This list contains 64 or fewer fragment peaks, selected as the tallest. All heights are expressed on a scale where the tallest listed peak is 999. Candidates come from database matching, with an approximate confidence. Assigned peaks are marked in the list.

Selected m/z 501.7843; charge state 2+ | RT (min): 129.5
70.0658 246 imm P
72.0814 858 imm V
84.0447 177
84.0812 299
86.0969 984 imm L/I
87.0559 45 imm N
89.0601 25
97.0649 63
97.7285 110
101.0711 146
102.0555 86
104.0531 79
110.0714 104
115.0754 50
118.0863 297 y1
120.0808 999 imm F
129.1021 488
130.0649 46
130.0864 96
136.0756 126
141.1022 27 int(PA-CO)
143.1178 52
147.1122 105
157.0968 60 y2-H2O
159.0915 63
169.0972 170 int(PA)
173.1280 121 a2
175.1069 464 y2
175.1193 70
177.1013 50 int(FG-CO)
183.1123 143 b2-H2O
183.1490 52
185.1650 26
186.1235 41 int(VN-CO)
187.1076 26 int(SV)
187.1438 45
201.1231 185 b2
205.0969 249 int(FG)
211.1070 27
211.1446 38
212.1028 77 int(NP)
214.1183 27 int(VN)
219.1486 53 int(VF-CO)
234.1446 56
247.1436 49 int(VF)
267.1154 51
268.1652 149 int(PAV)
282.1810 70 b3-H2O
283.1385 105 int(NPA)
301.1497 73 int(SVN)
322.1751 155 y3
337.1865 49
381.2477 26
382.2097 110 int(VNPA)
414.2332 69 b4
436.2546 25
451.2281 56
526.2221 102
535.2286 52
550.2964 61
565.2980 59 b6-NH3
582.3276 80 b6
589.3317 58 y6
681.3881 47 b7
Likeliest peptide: LSVNPAVFGV (0.99)
PTMs: none
Intensity explained: 68%
Bonds covered: 6 of 9
Protein: von Willebrand factor A domain-containing protein 5A (Vwa5a, Q99KC8)
Position in protein: 784-793
Observed mass: 1001.554 Da
Order not fixed by the main ion series: L1-S2, V3-N4, P5-A6

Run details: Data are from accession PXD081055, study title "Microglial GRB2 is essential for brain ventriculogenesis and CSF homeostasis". The analysed material came from Mus musculus. The study asks how loss of the adaptor protein GRB2 in microglia affects brain development and cerebrospinal fluid homeostasis. Whole brains from control (Grb2 fl/fl) mice and hydrocephalic mice with microglia-specific Grb2 deletion (Cx3cr1-Cre Grb2 fl/fl) were compared by label-free proteomics. Recorded for this sample: material: whole brain; genotype: wild type (Grb2 fl/fl control). Enzyme: trypsin. The peptide ions were fragmented by HCD; the mass spectrometer was Q Exactive Plus.